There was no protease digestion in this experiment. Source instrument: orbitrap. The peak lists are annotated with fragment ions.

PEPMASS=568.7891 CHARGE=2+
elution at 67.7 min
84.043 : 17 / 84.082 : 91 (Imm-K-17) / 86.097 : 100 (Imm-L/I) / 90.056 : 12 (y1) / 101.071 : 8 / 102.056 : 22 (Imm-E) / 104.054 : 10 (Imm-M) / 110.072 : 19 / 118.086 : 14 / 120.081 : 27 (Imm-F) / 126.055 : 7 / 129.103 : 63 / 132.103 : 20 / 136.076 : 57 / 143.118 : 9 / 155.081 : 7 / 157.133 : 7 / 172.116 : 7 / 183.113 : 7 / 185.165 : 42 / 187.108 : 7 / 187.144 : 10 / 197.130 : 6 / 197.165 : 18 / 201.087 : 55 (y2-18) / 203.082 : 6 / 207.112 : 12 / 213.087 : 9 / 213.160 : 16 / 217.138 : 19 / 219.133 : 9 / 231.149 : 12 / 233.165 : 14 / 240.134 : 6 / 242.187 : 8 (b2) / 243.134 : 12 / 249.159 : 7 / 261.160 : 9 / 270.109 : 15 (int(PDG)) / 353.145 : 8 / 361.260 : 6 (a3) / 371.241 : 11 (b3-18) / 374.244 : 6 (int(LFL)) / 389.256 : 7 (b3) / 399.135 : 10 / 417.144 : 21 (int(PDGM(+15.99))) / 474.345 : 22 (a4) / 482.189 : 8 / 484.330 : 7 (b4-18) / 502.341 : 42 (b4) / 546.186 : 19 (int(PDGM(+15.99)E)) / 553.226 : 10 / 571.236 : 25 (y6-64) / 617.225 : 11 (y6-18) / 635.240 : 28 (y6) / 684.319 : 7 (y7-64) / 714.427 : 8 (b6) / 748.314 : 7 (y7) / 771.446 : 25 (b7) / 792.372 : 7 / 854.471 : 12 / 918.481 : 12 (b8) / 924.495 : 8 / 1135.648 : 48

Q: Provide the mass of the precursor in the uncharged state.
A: The expression (m/z − 1.00728) × 2 evaluates to 1135.564 Da.

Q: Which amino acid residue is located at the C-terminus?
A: A, that is, alanine.

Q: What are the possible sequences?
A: KLFLPDGM(+15.99)EA 0.99